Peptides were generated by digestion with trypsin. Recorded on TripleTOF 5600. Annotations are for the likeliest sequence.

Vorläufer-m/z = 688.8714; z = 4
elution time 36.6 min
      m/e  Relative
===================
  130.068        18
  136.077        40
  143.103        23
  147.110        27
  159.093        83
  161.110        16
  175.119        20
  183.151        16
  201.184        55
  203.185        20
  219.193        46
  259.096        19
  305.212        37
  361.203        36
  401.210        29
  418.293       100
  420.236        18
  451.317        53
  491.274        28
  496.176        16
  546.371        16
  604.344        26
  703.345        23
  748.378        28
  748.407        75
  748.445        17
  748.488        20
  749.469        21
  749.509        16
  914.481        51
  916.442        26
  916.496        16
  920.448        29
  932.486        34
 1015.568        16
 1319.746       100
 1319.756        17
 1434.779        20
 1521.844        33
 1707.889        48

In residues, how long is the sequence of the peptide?
Peptide length = 18 residues.

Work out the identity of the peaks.
175.119 [y1 +R], 401.210 [y3 +PE], 1319.756 [y8], 1434.779 [y9 +D], 1707.889 [y11 +WS], 418.293 [b1 +(+304.21)-I], 748.407 [b4 +QSD], 932.486 [b6 +PS], 914.481 [b6-H2O], 159.093 [immonium W], 305.212 [cleaved tag]

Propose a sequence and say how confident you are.
  (+304.21)-IQSDPSIWSDPLEFK(+304.21)PER (confident)

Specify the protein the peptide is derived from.
Cytochrome P450 (Ahy_A05g022440, A0A445D0N9), residues 424 to 441 (other genes whose proteins hold it: 1).

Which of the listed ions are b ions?
b1, b4 and b6.

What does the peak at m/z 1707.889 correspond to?
m/z 1707.889 represents y11, namely the last 11 residues (WSDPLEFKPER), charge 1+.

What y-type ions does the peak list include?
y1, y3, y8, y9 and y11.